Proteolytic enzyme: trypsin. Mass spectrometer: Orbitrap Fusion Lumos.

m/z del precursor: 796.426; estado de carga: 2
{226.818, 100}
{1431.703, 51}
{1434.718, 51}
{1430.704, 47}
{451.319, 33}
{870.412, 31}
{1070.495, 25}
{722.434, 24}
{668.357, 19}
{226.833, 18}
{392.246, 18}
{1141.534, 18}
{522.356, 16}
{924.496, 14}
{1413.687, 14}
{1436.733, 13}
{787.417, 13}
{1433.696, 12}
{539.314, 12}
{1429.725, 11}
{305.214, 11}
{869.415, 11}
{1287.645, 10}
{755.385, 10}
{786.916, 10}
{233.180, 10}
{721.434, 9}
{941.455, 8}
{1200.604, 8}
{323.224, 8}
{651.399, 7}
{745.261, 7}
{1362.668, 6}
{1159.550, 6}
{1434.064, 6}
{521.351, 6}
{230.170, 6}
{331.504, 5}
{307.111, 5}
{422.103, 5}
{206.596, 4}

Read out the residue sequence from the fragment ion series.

The precursor has m/z 796.426 and charge 2+, which gives a neutral mass of 1590.837 Da.

y-ion series, C-terminus onward, starting at 19.018 (water plus a proton):
y1 451.319: +432.301 = K(+304.21)
y2 522.356: +71.037 = A
y3 651.399: +129.043 = E
y4 722.434: +71.035 = A
y6 924.496: +202.062 = a gap (could be A + M, or C + V, or D + S, in either order)
y8 1200.604: +276.108 = a gap (could be E + F, in either order)
From the final y ion to the full peptide (MH+): 391.24 = S with the terminal +304.21

Beginning at a proton (1.007), read the b ions from the N-terminus:
b1 392.246: +391.239 = S with the terminal +304.21
b2 539.314: +147.068 = F
b3 668.357: +129.043 = E
b4 755.385: +87.028 = S
b5 870.412: +115.027 = D
b6 941.455: +71.043 = A
b7 1070.495: +129.040 = E
b8 1141.534: +71.039 = A
Last b ion to whole peptide (MH+, less water): 432.30 = K(+304.21)

Spectrum assigned to [+304.2071]-SFESDAEAK[+304.2071] (calc. 1590.839 Da).

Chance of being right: 99%
Peak identities: 451.319 -> y1; 522.356 -> y2; 651.399 -> y3; 722.434 -> y4; 924.496 -> y6; 1200.604 -> y8; 392.246 -> b1; 539.314 -> b2; 668.357 -> b3; 755.385 -> b4; 870.412 -> b5; 941.455 -> b6; 1070.495 -> b7; 1141.534 -> b8; 787.417 -> precursor-H2O^2+; 305.214 -> tag ion